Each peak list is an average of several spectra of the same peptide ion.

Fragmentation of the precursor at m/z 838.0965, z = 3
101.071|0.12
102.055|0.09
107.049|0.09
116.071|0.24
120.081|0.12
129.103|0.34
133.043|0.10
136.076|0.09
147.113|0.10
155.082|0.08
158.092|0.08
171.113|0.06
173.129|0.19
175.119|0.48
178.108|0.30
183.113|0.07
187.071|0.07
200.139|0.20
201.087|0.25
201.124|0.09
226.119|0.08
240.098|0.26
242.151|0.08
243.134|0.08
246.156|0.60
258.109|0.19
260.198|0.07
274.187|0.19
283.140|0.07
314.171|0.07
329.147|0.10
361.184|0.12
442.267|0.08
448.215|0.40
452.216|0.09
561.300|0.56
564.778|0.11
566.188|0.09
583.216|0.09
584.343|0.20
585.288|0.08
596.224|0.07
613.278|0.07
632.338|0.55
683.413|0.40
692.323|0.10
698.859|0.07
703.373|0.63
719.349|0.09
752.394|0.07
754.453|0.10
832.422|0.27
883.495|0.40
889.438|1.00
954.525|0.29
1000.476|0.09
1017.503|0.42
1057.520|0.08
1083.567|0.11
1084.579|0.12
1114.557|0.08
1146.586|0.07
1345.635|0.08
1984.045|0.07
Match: QRAKLEAAVAEAEQQGEAALSDAR
Reliability: 99%
Formula: C103H174N34O39
Intensity explained: 61%
Taxon: Homo sapiens
Order not shown by the fragments: Q1-R2, A3-E11, A12-Q14
Fragment annotation: 101.071 a1, 102.055 immonium E, 158.092 y1-NH3, 171.113 int. AV, 173.129 int. LS-CO, 175.119 y1, 183.113 int. LS-H2O, 187.071 int. GE, 200.139 int. AK, 201.087 int. EA, 201.124 int. LS, 240.098 int. EQ-H2O, 242.151 int. AAV, 243.134 int. LE, 246.156 y2, 258.109 int. EQ, 314.171 int. LEA, 329.147 int. AEQ, 361.184 y3, 442.267 int. AKLE, 448.215 y4, 561.300 y5, 632.338 y6, 703.373 y7, 832.422 y8, 889.438 y9, 1000.476 y10-NH3, 1017.503 y10, 1114.557 y22^2, 1345.635 y13

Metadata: organism=Homo sapiens. Method used for fragmentation: HCD.